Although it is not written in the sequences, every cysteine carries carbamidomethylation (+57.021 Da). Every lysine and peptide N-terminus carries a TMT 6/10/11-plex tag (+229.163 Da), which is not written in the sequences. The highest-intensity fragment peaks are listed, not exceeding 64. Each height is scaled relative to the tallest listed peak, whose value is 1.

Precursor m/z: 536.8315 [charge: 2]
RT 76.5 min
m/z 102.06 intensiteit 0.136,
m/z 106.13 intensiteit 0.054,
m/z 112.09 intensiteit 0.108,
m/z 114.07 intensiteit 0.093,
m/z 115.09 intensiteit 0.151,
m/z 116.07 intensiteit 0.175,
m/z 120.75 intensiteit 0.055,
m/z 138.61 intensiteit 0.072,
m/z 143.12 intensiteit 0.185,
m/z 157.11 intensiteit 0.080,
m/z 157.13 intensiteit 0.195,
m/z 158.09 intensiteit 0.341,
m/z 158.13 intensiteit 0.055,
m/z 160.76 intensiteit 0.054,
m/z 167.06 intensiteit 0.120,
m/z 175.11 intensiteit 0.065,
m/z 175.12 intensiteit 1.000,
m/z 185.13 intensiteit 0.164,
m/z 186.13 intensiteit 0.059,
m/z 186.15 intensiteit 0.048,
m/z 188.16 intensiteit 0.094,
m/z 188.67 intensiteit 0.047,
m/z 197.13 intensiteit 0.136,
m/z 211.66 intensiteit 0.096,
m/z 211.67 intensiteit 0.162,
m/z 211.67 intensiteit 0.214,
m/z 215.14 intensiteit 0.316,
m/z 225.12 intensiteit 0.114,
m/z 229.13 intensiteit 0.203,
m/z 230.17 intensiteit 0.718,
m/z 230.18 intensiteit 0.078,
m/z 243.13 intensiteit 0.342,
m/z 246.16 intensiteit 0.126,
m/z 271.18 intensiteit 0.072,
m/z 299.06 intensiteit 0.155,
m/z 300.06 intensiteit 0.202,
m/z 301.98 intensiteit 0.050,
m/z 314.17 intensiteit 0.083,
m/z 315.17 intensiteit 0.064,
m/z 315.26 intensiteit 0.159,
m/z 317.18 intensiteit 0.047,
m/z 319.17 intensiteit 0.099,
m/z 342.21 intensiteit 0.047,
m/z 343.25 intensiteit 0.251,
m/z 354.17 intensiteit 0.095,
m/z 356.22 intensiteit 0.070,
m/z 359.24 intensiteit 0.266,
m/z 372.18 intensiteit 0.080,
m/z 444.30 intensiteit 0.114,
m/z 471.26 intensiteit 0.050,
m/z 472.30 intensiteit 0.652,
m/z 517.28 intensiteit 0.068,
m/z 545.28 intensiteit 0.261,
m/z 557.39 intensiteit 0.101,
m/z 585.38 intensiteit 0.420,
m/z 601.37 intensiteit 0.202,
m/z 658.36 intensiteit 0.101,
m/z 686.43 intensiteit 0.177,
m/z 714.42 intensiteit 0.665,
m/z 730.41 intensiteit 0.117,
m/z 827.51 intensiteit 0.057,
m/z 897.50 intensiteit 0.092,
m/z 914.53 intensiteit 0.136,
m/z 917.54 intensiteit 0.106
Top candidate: LEIELAR (95%)
Modified residues: only the fixed ones; Elemental formula: C45[13C]4H86N11[15N]O14; Matched intensity: 68%; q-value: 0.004; Source protein: Kinesin heavy chain (Khc, P17210); Location: 369-375; Stretches of unproven order: none
Annotation:
ion	m/z
y1+	175.12
y2+	246.16
y3+	359.24
y5+	601.37
y6+	730.41
b1+	343.25
b2+	472.30
b3+	585.38
b4+	714.42
b5+	827.51
y1-H2O+	157.11
y1-NH3+	158.09
y2-NH3+	229.13
y3-NH3+	342.21
y4-NH3+	471.26
a1+	315.26
a2+	444.30
a3+	557.39
a4+	686.43
int. LA-CO	157.13
int. LA	185.13
int. EI-CO	215.14
int. EI-H2O	225.12
int. EI	243.13
int. ELA	314.17
int. EIE-H2O	354.17
int. IEL	356.22
int. EIE	372.18
imm. E	102.06
imm. R-NH3	112.09
whole tag	230.17

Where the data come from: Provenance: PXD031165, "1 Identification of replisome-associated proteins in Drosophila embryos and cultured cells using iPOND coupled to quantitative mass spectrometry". Sample: Drosophila melanogaster. Sample details: material: whole embryos; time: 3-5 h after egg laying (post-MZT); extract: iPOND streptavidin pull-down of EdU-labelled nascent chromatin; multiplexed conditions: EdU pulse and thymidine chase replicates. The digestion used trypsin. Fragmentation technique: HCD.